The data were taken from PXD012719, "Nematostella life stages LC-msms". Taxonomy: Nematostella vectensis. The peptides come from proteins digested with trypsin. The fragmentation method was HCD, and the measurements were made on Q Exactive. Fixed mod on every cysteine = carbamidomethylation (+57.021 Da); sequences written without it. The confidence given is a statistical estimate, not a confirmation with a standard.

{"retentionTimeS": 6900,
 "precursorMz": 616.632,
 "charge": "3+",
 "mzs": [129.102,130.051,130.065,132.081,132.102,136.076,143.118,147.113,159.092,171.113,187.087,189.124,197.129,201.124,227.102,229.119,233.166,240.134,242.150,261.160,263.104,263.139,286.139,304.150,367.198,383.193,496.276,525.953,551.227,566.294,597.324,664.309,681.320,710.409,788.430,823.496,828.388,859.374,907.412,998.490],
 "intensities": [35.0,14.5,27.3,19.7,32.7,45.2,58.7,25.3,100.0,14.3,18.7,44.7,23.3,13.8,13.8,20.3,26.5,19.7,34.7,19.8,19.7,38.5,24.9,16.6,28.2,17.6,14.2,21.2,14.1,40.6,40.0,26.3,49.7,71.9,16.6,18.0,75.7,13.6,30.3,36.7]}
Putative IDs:
- CKDFIWGLFDAQGYK: 99%
Mods: only the fixed ones; Calculated mass: 1846.8712 Da; Backbone bonds with an ion: 9 of 14; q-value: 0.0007; Source protein: Phorbol-ester/DAG-type domain-containing protein (NEMVEDRAFT_v1g68409, A7RUL9); Neutral mass: 1846.874 Da
Peak assignments: 159.092: imm. W | 828.388: y7 | 681.320: y6 | 136.076: imm. Y | 566.294: y5 | 998.490: y9 | 129.102: y1-H2O | 907.412: b7 | 367.198: y3 | 664.309: b5 | 147.113: y1 | 551.227: b4